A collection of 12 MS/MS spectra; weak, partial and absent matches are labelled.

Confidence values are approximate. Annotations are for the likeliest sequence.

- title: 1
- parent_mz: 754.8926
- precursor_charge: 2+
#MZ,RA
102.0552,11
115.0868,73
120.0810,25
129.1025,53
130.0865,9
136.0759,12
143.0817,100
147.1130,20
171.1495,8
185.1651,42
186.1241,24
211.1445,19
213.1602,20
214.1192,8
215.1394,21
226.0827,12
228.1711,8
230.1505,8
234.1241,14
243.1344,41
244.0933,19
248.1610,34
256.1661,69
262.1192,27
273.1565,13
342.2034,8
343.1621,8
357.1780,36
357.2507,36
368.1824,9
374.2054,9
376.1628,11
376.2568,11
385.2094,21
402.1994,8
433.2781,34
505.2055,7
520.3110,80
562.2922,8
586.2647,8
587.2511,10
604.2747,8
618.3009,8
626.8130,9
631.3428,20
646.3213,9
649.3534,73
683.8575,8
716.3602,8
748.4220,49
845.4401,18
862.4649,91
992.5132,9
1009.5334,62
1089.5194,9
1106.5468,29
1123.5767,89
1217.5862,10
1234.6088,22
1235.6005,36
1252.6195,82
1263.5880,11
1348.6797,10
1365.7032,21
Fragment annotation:
ion	m/z
y1	147.1130
y2	248.1610
y3	376.2568
y4	433.2781
y5	520.3110
y6	649.3534
y7	748.4220
y8	862.4649
y9	1009.5334
y10	1123.5767
y10(2+)	562.2922
y11	1252.6195
y11(2+)	626.8130
y12	1365.7032
y1-H2O	129.1025
y1-NH3	130.0865
y2-H2O	230.1505
y6-H2O	631.3428
y8-NH3	845.4401
y9-NH3	992.5132
y10-NH3	1106.5468
y11-H2O	1234.6088
y11-NH3	1235.6005
y11-NH3(2+)	618.3009
y12-NH3	1348.6797
internal GK	186.1241
internal NV	214.1192
internal IE-CO	215.1394
internal EN-H2O	226.0827
internal NF-CO	234.1241
internal IE	243.1344
internal EN	244.0933
internal NF	262.1192
internal SGK	273.1565
internal NVE	343.1621
internal IEN	357.1780
internal SGKT	374.2054
internal NFN	376.1628
internal ESGK	402.1994
internal ENFN	505.2055
immonium E	102.0552
immonium F	120.0810
Best match: (ac)-VIENFNVESGKTK as its M+2 isotope (highly likely)
Precursor neutral mass: 1507.771 Da (M+2 peak) | Residues whose order the peaks leave open: none

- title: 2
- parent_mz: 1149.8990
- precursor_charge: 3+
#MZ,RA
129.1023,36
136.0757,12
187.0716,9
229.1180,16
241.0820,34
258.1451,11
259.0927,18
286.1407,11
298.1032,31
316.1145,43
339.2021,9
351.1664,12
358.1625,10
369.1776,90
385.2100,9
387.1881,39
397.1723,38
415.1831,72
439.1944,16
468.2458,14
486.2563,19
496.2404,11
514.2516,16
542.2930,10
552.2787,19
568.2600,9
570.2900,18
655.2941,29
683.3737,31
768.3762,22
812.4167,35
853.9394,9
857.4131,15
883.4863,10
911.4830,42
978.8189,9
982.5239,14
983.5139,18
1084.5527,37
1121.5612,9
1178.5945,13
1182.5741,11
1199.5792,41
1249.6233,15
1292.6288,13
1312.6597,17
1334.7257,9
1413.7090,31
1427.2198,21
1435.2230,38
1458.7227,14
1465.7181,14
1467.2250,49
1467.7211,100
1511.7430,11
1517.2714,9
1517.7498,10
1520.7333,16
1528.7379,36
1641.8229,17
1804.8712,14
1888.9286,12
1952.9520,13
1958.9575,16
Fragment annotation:
ion	m/z
y4	568.2600
y5	655.2941
y6	768.3762
y8	983.5139
y9	1084.5527
y10	1199.5792
y11	1312.6597
y12	1413.7090
y13	1528.7379
y14	1641.8229
y15	1804.8712
y20(2+)	1182.5741
y27(2+)	1467.2250
b2	259.0927
b3	316.1145
b4	415.1831
b5	514.2516
y1-H2O	129.1023
y2-H2O	258.1451
y3-H2O	387.1881
y14-H2O(2+)	812.4167
y17-CH4SO	1958.9575
y27-CH4SO(2+)	1435.2230
b2-H2O	241.0820
b3-H2O	298.1032
b4-H2O	397.1723
b5-H2O	496.2404
a5	486.2563
internal EG	187.0716
internal EV	229.1180
internal EGV	286.1407
internal EGVV	385.2100
immonium Y	136.0757
y27(2+)+i	1467.7211
Best match: EEGVVPGGGSTLIEVAM(ox)YLDTIDTSKLSYEEK as its M+1 isotope (almost certain)
Precursor neutral mass: 3446.675 Da (M+1 peak) | Residues whose order the peaks leave open: P6-L12, I13-M17, S25-K26, Y29-K32

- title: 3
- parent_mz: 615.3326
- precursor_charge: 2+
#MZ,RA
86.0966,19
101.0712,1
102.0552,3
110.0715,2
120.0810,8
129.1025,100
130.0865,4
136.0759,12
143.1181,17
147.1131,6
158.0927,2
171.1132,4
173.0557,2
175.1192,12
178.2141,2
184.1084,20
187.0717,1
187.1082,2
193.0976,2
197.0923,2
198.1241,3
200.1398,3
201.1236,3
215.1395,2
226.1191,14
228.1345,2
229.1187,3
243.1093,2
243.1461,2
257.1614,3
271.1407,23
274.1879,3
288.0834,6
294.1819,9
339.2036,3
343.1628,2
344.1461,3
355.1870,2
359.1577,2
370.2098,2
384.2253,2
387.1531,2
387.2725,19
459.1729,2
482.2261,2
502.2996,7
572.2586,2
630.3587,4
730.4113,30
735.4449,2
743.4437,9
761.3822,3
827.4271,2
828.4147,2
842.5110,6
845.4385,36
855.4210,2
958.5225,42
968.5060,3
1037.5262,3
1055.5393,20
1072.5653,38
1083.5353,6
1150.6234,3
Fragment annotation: none
Best match: unassigned
Precursor neutral mass: 1228.651 Da

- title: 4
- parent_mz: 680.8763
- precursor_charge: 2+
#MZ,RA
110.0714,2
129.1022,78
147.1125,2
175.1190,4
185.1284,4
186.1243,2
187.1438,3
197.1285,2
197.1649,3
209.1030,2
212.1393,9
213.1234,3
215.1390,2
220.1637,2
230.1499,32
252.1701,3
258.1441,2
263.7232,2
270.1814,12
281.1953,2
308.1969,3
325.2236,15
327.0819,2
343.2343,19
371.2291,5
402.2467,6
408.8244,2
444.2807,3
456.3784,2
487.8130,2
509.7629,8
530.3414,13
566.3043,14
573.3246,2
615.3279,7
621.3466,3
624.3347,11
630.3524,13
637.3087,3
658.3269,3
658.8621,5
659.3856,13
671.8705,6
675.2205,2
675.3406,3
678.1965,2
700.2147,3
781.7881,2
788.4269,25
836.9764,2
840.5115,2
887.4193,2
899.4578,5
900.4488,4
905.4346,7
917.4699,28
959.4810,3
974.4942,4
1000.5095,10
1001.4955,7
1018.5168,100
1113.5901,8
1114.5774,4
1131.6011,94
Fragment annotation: none
Best match: unknown
Precursor neutral mass: 1359.738 Da

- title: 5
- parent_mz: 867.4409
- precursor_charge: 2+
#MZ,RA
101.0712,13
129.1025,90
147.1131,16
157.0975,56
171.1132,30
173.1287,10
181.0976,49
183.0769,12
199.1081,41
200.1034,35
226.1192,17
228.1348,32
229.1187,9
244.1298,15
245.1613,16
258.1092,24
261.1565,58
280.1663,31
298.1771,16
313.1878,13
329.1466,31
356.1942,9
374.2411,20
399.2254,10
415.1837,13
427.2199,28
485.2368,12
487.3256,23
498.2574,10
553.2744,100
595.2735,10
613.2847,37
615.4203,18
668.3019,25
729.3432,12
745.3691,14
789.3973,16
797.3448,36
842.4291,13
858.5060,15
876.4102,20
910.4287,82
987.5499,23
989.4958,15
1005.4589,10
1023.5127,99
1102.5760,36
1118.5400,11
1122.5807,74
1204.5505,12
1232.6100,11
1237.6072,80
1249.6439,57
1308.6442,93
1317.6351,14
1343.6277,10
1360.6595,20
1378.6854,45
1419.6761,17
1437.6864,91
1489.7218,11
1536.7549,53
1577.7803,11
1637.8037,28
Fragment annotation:
ion	m/z
y1	147.1131
y2	261.1565
y3	374.2411
y4	487.3256
y5	615.4203
y7	858.5060
y8	987.5499
y9	1102.5760
y10	1249.6439
y11	1378.6854
y13	1577.7803
y13(2+)	789.3973
y1-H2O	129.1025
y2-NH3	244.1298
y10-NH3	1232.6100
y12-NH3	1489.7218
y12-NH3(2+)	745.3691
internal AQE	329.1466
immonium Q	101.0712
Best match: (ac)-IAQEFDENEKLINK as its M+1 isotope (almost certain)
Precursor neutral mass: 1732.867 Da (M+1 peak) | Residues whose order the peaks leave open: A2-Q3, N8-E9

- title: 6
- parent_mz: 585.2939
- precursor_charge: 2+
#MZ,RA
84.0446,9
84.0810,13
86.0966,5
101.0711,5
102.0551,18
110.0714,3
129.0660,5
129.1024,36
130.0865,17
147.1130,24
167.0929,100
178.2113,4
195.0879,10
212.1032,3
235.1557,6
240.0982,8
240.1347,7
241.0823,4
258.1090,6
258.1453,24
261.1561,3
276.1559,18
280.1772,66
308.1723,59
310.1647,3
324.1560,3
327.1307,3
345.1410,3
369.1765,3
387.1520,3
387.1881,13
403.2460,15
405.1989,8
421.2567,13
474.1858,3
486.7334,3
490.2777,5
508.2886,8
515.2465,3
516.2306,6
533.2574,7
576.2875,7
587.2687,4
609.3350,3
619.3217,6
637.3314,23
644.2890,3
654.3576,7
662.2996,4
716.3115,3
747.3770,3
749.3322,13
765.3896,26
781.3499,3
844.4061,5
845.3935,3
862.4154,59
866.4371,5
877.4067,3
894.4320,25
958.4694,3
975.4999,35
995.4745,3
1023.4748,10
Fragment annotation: none
Best match: no confident match
Precursor neutral mass: 1168.573 Da

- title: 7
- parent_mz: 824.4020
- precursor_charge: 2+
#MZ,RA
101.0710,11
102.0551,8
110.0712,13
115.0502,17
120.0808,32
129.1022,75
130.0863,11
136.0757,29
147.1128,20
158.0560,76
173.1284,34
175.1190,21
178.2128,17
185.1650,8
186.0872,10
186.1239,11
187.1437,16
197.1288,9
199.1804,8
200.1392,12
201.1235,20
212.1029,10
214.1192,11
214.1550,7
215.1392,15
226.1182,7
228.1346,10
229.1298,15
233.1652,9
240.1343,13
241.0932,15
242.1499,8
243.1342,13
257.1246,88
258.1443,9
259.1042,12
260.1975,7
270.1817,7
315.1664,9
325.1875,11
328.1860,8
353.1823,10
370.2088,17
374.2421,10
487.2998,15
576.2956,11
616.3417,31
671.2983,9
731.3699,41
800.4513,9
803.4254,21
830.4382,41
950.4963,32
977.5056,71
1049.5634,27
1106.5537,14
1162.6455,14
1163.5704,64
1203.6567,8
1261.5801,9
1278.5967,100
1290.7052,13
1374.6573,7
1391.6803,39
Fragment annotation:
ion	m/z
y1	175.1190
y4	487.2998
y5	616.3417
y6	731.3699
y7	830.4382
y8	977.5056
y9	1106.5537
y10	1163.5704
y11	1278.5967
y12	1391.6803
y11-NH3	1261.5801
internal VLD	328.1860
immonium E	102.0551
immonium F	120.0808
Best match: (ac)-N(deam)VLDGEFVDENVVR (highly likely)
Precursor neutral mass: 1646.789 Da | Residues whose order the peaks leave open: N1-V2, N11-V13

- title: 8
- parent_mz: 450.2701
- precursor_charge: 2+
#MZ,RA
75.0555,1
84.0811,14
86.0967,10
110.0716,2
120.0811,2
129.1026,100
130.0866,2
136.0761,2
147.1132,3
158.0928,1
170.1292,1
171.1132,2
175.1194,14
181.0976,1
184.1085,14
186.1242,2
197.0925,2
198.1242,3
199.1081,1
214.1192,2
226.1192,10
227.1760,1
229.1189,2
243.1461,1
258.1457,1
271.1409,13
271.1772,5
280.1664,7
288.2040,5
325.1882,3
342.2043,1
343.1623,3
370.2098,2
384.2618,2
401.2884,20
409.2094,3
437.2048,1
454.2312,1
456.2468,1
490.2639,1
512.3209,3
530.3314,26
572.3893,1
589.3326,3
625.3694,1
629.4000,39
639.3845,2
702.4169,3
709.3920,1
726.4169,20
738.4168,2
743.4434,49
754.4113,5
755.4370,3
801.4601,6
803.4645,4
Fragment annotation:
ion	m/z
y1	175.1194
y2	288.2040
y3	401.2884
y5	629.4000
y6	743.4434
y1-NH3	158.0928
y2-NH3	271.1772
y3-NH3	384.2618
y6-NH3	726.4169
internal DII	342.2043
internal NDI	343.1623
internal NDII	456.2468
immonium L/I	86.0967
Best match: (ac)-LNDIIIR as its M+1 isotope (highly likely)
Precursor neutral mass: 898.526 Da (M+1 peak) | Residues whose order the peaks leave open: D3-I4

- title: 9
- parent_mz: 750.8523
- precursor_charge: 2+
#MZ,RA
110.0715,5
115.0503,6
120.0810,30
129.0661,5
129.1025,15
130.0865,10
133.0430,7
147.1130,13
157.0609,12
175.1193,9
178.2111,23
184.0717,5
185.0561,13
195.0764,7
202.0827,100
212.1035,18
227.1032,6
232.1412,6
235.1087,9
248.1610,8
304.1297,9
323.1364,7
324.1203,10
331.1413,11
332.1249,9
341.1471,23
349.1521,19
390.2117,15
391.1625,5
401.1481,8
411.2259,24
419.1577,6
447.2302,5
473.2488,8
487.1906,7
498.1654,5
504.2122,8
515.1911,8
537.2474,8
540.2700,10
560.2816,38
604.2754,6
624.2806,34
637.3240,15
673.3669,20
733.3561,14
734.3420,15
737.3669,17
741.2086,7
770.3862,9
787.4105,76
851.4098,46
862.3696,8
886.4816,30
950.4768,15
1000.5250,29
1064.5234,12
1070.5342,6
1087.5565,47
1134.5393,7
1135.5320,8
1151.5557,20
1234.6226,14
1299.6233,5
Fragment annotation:
ion	m/z
y1	175.1193
y2	232.1412
y4	390.2117
y5	537.2474
y6	624.2806
y7	737.3669
y8	851.4098
y9	950.4768
y10	1064.5234
y11	1151.5557
b2	202.0827
b3	349.1521
y5-CH4SO	473.2488
y6-CH4SO	560.2816
y7-CH4SO	673.3669
y8-CH4SO	787.4105
y9-CH4SO	886.4816
y10-CH4SO	1000.5250
y11-CH4SO	1087.5565
y11-NH3	1134.5393
y12-CH4SO	1234.6226
b2-H2O	184.0717
b2-NH3	185.0561
b3-H2O	331.1413
b3-NH3	332.1249
b4-NH3	419.1577
immonium F	120.0810
y11-NH3+i	1135.5320
Best match: SNFSNVNLSM(ox)GTGR as its M+1 isotope (almost certain)
Precursor neutral mass: 1499.690 Da (M+1 peak) | Residues whose order the peaks leave open: S1-N2, G11-T12

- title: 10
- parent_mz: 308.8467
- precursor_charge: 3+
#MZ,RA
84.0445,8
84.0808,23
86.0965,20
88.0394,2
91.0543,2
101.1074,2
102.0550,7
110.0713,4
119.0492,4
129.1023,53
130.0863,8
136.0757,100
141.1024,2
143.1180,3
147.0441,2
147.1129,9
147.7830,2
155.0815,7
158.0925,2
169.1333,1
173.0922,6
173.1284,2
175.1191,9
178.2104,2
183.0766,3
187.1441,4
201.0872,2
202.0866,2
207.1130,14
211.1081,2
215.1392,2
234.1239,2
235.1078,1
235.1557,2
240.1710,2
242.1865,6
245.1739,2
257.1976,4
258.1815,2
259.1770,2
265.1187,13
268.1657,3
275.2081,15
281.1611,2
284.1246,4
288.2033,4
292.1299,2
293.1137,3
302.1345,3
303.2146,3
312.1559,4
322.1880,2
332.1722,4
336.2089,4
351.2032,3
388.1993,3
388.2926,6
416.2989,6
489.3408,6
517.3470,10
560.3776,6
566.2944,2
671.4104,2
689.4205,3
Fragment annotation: none
Best match: not identified
Precursor neutral mass: 923.518 Da

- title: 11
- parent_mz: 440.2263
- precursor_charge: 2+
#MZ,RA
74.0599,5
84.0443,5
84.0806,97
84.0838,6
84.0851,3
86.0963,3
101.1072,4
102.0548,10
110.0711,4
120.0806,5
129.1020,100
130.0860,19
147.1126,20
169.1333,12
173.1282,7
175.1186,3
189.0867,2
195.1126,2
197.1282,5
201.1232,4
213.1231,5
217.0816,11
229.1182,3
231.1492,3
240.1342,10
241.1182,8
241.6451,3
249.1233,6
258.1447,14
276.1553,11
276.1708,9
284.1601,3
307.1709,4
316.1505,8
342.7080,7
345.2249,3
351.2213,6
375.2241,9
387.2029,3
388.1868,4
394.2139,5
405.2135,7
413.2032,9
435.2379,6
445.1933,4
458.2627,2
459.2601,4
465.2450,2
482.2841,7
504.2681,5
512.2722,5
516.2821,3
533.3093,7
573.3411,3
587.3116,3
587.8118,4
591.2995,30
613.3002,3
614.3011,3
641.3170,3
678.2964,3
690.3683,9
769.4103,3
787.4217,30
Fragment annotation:
ion	m/z
y1	147.1126
y3	375.2241
y4	504.2681
b2	258.1447
y1-H2O	129.1020
y1-NH3	130.0860
b2-H2O	240.1342
b2-NH3	241.1182
a1	101.1072
immonium E-H2O	84.0443
immonium K-NH3	84.0806
immonium L/I	86.0963
immonium E	102.0548
Best match: KEDEIN(deam)K as its M+3 isotope (almost certain)
Precursor neutral mass: 878.438 Da (M+3 peak) | Residues whose order the peaks leave open: K1-E2, I5-N6

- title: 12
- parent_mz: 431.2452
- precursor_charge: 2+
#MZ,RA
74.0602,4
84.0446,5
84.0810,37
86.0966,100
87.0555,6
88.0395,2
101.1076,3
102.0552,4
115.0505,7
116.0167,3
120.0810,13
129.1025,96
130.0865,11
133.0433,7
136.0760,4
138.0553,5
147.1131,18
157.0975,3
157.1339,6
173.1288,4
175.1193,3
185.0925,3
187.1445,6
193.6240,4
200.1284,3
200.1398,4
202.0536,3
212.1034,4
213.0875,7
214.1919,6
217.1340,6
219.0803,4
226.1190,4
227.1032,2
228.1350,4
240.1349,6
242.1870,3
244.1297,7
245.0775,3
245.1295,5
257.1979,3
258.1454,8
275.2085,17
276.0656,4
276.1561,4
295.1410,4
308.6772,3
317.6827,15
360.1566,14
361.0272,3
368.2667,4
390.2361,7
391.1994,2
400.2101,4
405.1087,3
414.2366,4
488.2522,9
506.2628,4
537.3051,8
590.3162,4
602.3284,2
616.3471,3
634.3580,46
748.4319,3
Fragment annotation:
ion	m/z
y1	147.1131
y2	275.2085
y3	390.2361
y4	537.3051
y5	634.3580
y5(2+)	317.6827
y1-H2O	129.1025
y1-NH3	130.0865
y2-H2O	257.1979
y5-H2O	616.3471
y5-H2O(2+)	308.6772
internal PF-CO	217.1340
internal DK	244.1297
internal PF	245.1295
internal PFD	360.1566
internal FDK	391.1994
internal PFDK	488.2522
immonium K-NH3	84.0810
immonium L/I	86.0966
immonium D	88.0395
immonium K	101.1076
immonium F	120.0810
Best match: (ac)-AIPFDKK as its M+1 isotope (highly likely)
Precursor neutral mass: 860.476 Da (M+1 peak) | Residues whose order the peaks leave open: A1-I2

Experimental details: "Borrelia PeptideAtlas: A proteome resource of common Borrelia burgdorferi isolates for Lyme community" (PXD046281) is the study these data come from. Species of origin: Borreliella burgdorferi.